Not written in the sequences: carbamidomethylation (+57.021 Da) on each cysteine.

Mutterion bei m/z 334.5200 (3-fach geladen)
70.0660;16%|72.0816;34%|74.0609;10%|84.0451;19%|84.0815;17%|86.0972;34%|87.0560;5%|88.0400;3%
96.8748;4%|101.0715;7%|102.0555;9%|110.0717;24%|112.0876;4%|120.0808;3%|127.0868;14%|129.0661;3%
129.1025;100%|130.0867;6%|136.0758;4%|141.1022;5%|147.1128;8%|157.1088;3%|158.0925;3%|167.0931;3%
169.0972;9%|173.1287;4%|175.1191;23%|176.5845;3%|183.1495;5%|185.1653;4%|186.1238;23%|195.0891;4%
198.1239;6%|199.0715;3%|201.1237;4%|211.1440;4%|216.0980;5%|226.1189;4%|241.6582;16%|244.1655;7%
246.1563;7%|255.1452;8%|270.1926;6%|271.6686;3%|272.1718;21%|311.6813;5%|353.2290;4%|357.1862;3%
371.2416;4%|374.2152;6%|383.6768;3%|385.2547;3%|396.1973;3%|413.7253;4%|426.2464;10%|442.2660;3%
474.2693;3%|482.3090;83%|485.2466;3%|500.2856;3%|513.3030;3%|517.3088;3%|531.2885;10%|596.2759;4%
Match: RITEQQAR
Posterior probability: 90%
Theoretical neutral mass: 1000.5414 Da
Precursor error: -3.2 ppm
Explained intensity: 28%
Backbone bonds with an ion: 6 of 7
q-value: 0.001
Observed mass: 1000.538 Da
Order taken from the database: R1-I2
Explained peaks: y1 at 175.1191; y2 at 246.1563; y3 at 374.2152; b2 at 270.1926; b3 at 371.2416; b3 2+ at 186.1238; b4 at 500.2856; y1-H2O at 157.1088; y1-NH3 at 158.0925; y3-NH3 at 357.1862; y4-NH3 at 485.2466; b2-NH3 2+ at 127.0868; b3-H2O at 353.2290; Imm-T at 74.0609; Imm-E-H2O at 84.0451; Imm-L/I at 86.0972; Imm-Q at 101.0715; Imm-E at 102.0555; Imm-R-NH3 at 112.0876

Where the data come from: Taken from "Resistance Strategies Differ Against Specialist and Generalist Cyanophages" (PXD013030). Recorded for this sample: organism: Synechococcus; treatment: cyanophage infection. The sample was digested using trypsin. Measured on Q Exactive (HCD).